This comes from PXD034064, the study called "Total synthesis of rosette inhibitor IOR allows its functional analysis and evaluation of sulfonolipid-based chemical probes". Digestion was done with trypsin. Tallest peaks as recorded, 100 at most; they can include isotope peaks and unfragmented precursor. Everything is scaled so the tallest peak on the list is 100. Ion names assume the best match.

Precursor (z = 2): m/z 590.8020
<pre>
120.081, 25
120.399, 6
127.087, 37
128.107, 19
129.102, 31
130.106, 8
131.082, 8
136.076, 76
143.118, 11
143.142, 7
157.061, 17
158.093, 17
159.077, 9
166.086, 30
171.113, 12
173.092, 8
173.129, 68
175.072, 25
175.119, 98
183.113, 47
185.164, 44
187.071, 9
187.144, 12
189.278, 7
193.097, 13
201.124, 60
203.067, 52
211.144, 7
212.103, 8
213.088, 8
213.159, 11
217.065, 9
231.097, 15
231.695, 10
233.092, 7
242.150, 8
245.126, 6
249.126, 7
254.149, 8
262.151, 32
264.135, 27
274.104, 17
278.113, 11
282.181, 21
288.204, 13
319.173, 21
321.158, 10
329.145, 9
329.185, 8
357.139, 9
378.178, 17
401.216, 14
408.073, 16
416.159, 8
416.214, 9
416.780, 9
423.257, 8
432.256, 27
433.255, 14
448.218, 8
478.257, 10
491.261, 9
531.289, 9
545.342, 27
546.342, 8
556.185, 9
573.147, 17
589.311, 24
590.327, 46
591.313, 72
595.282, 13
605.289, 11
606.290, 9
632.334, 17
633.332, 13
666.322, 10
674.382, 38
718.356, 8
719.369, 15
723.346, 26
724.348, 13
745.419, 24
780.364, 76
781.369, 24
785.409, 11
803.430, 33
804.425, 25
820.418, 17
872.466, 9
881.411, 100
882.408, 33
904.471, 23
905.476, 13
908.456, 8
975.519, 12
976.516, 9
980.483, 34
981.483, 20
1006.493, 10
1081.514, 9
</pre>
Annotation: 175.12 is y1 +R; 262.15 is y2 +S; 319.17 is y3 +G; 448.22 is y4 +E; 595.28 is y5 +F; 666.32 is y6 +A; 723.35 is y7 +G; 780.36 is y8 +G; 881.41 is y9 +T; 980.48 is y10 +V; 201.12 is b2 +VT; 1006.49 is b11; 158.09 is y1-NH3; 245.13 is y2-NH3; 183.11 is b2-H2O; 282.18 is b3-H2O; 173.13 is a2; 120.08 is Imm-F; 724.35 is y7 isotope; 781.37 is y8 isotope; 882.41 is y9 isotope; 981.48 is y10 isotope
Ranked matches:
* VTVTGGAFEGSR - 99%
Mods: none; Calculated monoisotopic mass: 1179.5884 Da; Matched intensity: 37%; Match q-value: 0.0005; Source protein: Tripeptidyl-peptidase 2 (PTSG_10288, F2UQV8); Species: Salpingoeca rosetta
Further peaks fit a co-eluting peptide: SDATEEISAVR/2 at m/z 589.29, with 203.07 is b2; 274.10 is b3; 432.26 is y4; 545.34 is y5; 674.38 is y6; 803.43 is y7; 904.47 is y8